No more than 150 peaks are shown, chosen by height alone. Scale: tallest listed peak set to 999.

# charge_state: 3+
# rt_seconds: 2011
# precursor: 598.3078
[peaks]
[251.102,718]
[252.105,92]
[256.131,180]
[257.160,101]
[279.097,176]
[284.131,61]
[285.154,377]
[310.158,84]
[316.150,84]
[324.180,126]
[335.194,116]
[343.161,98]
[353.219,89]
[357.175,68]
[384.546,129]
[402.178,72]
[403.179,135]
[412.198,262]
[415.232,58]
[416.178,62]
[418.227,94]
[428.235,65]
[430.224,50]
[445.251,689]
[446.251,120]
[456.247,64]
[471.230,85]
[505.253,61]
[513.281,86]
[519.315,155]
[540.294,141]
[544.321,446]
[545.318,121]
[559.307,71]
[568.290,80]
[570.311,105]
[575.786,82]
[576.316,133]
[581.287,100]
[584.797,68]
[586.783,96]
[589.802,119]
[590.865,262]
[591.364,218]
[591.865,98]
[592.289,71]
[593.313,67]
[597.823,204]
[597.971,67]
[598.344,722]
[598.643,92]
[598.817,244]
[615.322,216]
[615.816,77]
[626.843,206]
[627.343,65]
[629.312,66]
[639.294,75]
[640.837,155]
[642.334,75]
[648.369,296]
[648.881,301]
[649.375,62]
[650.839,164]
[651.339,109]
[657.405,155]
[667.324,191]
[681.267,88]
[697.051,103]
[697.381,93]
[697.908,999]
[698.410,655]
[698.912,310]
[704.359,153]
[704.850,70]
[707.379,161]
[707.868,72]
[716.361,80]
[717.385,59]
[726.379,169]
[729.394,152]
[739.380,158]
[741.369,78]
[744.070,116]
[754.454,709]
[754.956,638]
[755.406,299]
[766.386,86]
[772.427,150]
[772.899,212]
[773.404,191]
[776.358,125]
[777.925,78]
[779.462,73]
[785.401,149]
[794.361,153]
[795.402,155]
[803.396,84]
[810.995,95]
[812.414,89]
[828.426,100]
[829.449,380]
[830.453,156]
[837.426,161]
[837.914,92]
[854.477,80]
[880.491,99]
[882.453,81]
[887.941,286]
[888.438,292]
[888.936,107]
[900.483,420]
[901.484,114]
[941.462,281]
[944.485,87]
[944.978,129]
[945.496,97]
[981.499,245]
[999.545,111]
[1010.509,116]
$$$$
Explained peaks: 445.251 y4; 544.321 y5 +V; 657.405 y6 +L; 772.427 y7 +D; 829.449 y8 +G; 415.232 y8^2; 900.483 y9 +A; 999.545 y10 +V; 279.097 b2 +DY; 681.267 b6; 794.361 b7 +I; 257.160 y2-17; 755.406 y7-17; 812.414 y8-17; 776.358 b7-18; 251.102 a2; 316.150 int. SLD; 343.161 int. VAGD; 357.175 int. AGDL; 403.179 int. SSLD; 252.105 a2 M+1; 446.251 y4 M+1; 830.453 y8 M+1; 901.484 y9 M+1
Candidate: DYSSLDIVAGDLVGNVR
Assignment confidence: 99%
Modified residues: none
Elemental formula: C77H125N21O28
Theoretical neutral mass: 1791.9003 Da
Matched intensity: 24%
Bonds covered: 9 of 16
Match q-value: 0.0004
Precursor neutral mass: 1791.902 Da
Stretches of unproven order: D1-Y2, S3-D6, G14-R17

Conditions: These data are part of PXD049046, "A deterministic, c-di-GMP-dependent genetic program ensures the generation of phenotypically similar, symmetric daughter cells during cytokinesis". The material is from Myxococcus xanthus. The sample: material: cells; treatment: biotin 100 µM and cephalexin 35 µg/ml; time: 4 h; medium: 1% CTT liquid medium; extract: streptavidin enrichment of biotinylated proteins, on-bead tryptic digest. Digestion protease: trypsin. MS2 spectra: HCD, acquired on Orbitrap Exploris 480.